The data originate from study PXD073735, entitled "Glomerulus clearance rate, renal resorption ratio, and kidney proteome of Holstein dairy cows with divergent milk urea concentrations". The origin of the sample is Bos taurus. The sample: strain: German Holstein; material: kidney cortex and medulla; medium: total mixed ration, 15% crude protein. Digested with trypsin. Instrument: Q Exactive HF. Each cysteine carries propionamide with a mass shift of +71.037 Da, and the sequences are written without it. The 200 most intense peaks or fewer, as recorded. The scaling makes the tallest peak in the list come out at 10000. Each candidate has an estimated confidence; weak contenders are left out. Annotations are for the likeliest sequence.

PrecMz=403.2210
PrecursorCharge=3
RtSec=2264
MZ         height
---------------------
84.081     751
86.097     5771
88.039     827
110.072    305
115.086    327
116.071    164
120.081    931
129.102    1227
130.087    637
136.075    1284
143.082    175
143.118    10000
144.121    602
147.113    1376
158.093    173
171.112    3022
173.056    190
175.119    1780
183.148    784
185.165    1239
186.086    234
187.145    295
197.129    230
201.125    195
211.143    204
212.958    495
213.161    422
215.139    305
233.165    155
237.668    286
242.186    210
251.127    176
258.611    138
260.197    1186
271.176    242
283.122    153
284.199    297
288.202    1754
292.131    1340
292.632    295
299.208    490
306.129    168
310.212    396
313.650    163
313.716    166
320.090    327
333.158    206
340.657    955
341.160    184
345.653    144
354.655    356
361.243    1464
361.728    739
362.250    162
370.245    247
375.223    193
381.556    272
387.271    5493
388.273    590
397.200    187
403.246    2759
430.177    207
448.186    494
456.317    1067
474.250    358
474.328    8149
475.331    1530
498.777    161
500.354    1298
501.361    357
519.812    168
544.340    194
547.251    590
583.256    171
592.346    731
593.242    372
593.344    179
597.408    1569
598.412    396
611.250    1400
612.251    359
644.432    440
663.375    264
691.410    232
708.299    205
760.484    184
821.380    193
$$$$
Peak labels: 175.12 y1, 288.20 y2, 387.27 y3, 500.35 y4, 597.41 y5, 299.21 y5^2+, 173.06 b2, 320.09 b3, 448.19 b4, 611.25 b5, 306.13 b5^2+, 708.30 b6, 354.66 b6^2+, 821.38 b7, 158.09 y1-NH3, 271.18 y2-NH3, 370.25 y3-NH3, 430.18 b4-H2O, 547.25 b5-CH4SO, 593.24 b5-H2O, 345.65 b6-H2O^2+, 88.04 a1, 583.26 a5, 310.21 int. PIV, 333.16 int. GM(+15.99)K, 84.08 Imm-K-NH3, 86.10 Imm-L/I, 136.08 Imm-Y, 388.27 y3 13C, 501.36 y4 13C, 598.41 y5 13C, 612.25 b5 13C
Peptide call: DGM(+15.99)KYPIVIR (confidence 99%)
Chemical formula: C54H90N14O15S
Theoretical neutral mass: 1206.6431 Da
Share of listed intensity explained: 37%
Backbone bonds with an ion: 8 of 9
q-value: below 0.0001
Source protein: L-2-hydroxyglutarate dehydrogenase, mitochondrial (L2HGDH, A7MBI3)
Precursor neutral mass: 1206.641 Da
Residues whose order the peaks leave open: D1-G2